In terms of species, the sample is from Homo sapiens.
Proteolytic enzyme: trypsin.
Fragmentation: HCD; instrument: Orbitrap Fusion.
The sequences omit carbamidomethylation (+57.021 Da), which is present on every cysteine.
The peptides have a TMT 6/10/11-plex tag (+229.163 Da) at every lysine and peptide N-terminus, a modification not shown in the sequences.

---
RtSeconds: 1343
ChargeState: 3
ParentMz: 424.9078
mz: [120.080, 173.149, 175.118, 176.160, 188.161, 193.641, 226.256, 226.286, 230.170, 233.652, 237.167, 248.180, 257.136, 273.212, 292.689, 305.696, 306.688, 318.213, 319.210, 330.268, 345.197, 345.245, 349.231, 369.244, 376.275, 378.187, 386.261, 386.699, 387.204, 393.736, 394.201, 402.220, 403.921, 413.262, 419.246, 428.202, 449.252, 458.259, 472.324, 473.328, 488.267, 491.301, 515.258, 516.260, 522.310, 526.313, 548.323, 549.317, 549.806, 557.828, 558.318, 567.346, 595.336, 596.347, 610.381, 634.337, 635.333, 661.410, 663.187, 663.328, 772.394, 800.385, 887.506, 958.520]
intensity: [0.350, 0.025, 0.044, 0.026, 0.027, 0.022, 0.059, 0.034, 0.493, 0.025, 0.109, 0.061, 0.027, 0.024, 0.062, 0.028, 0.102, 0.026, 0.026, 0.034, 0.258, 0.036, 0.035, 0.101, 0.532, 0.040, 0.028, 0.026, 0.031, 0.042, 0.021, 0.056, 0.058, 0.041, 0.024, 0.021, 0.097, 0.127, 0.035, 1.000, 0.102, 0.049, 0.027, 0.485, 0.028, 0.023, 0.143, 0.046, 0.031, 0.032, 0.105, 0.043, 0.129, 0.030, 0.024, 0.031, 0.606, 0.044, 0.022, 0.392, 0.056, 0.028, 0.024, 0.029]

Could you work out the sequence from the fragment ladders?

The precursor appears at m/z 424.9078 with charge 3+; its neutral mass is 1271.702 Da.

Start at 19.018 (water plus a proton) and follow the y series from the C-terminus:
y1 376.275: +357.257 = K(+229.16)
y2 473.328: +97.053 = P
y3 610.381: +137.053 = H
Last y ion to MH+: 662.33 = a gap that this step does not resolve

The b ladder begins at 1.007 (a proton) and is read from the N-terminus:
b1 345.197: +344.190 = maybe D, after taking off the terminal +229.16
b2 402.220: +57.023 = G
b3 516.260: +114.040 = N
b4 663.328: +147.068 = F
b5 800.385: +137.057 = H
Beyond the last b ion, up to the whole peptide (MH+, less water): 454.31 = a gap consistent with K(+229.16) + P

Together the steps give <gap 344.190>GNFHPK, with each open stretch written as its mass.

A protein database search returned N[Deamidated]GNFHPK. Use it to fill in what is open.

Gap 344.190 -> [TMT6plex]-N[Deamidated] (344.190)
The peptide's calculated mass is 1271.703 Da.

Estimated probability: 98%
Marked peaks:
Imm-F: 120.080
cleaved tag: 230.170
y2++: 237.167
y3++: 305.696
b1+: 345.197
y1+: 376.275
b2+: 402.220
y2+: 473.328
a3+: 488.267
b3+: 516.260
y3+: 610.381
a4+: 635.333
b4+: 663.328
a5+: 772.394
b5+: 800.385